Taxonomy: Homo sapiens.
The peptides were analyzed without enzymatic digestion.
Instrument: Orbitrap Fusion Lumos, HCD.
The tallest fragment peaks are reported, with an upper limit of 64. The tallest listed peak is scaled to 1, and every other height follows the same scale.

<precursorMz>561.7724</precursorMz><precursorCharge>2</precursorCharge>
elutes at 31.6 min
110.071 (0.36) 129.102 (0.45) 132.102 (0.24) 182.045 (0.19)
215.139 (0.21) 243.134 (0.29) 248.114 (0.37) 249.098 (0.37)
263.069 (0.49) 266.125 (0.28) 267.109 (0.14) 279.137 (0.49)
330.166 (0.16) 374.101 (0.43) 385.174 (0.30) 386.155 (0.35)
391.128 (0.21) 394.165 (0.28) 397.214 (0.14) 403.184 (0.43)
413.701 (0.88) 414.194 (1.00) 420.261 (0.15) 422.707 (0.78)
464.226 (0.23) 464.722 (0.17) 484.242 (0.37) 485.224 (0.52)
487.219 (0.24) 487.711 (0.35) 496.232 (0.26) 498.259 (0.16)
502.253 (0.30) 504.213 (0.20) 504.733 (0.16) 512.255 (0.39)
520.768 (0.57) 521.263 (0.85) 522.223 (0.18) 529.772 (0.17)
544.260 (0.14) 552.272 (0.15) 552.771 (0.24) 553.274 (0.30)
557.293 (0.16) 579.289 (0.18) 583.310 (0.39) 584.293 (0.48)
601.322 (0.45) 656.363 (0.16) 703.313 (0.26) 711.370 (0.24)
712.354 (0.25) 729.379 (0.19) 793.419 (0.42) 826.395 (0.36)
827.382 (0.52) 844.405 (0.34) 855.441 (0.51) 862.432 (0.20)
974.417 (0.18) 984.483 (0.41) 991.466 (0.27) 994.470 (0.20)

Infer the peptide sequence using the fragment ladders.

The precursor m/z of 561.7724 at charge 2+ translates to a neutral mass of 1121.530 Da.

Reading the y ions from the C-terminus, with water plus a proton (19.018) as the start:
y1 132.102: +113.084 = L/I
y2 279.137: +147.035 = M(+15.99)
y3 394.165: +115.028 = D
y4 522.223: +128.058 = Q
y(n) 994.470: +472.247 = an unread stretch
From the last y ion to the whole peptide (MH+): 128.07 = Q

b ions in order from the N-terminus, measured from a proton (1.007):
b2 266.125: +265.118 = a gap (could be H + Q, in either order)
b3 403.184: +137.059 = H
b4 502.253: +99.069 = V
b5 601.322: +99.069 = V
b6 729.379: +128.057 = Q
b7 844.405: +115.026 = D
Mass difference, last b ion to MH+ minus H2O: 260.12 = a gap (could be L/I + M(+15.99), or P + Y, in either order)

Given the precursor mass, the b ion at 266.125 and the y ion at 994.470 break bonds that are 137.05 apart: H

matched_peptide = QHHVVQDM[+15.9949]L; calculated_mass = 1121.529 Da. Note that the steps do not separate L from I.

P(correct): 0.99
Fragment assignments:
110.071	immonium H
132.102	y1
215.139	y2-CH4SO
248.114	b2-H2O
249.098	b2-NH3
263.069	int. DM[+15.9949]
266.125	b2
279.137	y2
330.166	y3-CH4SO
385.174	b3-H2O
386.155	b3-NH3
391.128	int. QDM[+15.9949]
394.165	y3
403.184	b3
413.701	b7-H2O++
414.194	b7-NH3++
422.707	b7++
484.242	b4-H2O
485.224	b4-NH3
487.219	b8-H2O++
487.711	b8-NH3++
502.253	b4
504.213	y4-H2O
522.223	y4
529.772	prec-CH4SO++
552.771	prec-H2O++
553.274	prec-H2O++ isotope
557.293	y5-CH4SO
583.310	b5-H2O
584.293	b5-NH3
601.322	b5
656.363	y6-CH4SO
711.370	b6-H2O
712.354	b6-NH3
729.379	b6
793.419	y7-CH4SO
826.395	b7-H2O
827.382	b7-NH3
844.405	b7
974.417	b8-NH3
994.470	y8